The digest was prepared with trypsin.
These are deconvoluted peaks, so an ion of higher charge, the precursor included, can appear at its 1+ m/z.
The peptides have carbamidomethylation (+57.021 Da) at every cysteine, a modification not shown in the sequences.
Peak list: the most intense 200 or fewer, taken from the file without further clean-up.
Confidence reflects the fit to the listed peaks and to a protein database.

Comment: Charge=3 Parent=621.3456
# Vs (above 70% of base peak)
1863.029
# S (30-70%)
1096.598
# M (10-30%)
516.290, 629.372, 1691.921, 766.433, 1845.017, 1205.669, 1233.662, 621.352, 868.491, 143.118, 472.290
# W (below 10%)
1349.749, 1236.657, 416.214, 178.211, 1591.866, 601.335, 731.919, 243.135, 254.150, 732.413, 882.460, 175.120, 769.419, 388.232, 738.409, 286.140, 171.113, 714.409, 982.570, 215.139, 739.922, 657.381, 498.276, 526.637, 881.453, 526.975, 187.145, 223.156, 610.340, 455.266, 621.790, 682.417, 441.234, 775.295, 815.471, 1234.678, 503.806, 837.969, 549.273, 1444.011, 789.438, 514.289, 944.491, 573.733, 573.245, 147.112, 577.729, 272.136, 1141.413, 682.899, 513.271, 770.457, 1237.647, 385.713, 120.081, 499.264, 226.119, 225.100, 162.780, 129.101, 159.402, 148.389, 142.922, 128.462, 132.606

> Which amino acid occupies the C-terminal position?
Arginine, symbol R.

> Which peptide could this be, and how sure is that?
GLDVDRLVIDHIQVNR (99%)

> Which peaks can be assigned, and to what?
143.118	a2
171.113	b2
175.120	y1
272.136	y2-NH3
286.140	b3
388.232	y3
441.234	y7²⁺
498.276	y4-H2O
499.264	y4-NH3
516.290	y4
629.372	y5
766.433	y6
769.419	b7
868.491	b8
881.453	y7
1096.598	b10
1205.669	a11
1233.662	b11
1691.921	y14

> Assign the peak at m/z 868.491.
That peak, m/z 868.491, is b8: the first 8 residues (GLDVDRLV), charge 1+.

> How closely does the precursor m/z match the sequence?
Error in ppm: -1.1 (calculated m/z 621.3463).

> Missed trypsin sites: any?
The missed-cleavage count is 1, with no cut after R6.